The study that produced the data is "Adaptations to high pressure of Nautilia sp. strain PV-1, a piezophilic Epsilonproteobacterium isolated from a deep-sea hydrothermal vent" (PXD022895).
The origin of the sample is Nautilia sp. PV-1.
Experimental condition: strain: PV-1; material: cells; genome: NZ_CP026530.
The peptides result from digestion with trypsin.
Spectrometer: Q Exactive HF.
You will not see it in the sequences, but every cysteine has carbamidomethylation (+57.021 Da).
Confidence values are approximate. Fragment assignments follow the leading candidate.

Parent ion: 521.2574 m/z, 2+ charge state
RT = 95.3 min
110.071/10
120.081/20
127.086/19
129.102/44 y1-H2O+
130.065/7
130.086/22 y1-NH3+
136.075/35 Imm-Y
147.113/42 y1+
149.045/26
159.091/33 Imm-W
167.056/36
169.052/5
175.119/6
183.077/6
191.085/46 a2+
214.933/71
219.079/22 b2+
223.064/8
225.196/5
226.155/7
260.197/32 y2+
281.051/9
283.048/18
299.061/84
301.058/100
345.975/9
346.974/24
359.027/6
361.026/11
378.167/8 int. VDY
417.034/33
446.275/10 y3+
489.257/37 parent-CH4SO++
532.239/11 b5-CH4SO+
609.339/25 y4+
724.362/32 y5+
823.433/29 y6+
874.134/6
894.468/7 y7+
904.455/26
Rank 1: M(+15.99)AVDYWLK
Assignment confidence: almost certain
Monoisotopic mass: 1040.5001 Da; Precursor mass error: +0.1 ppm; Matched intensity: 44%; Cleavages seen: 7 of 7; Source protein: peptidylprolyl isomerase (NAMH_0627, B9L8T5)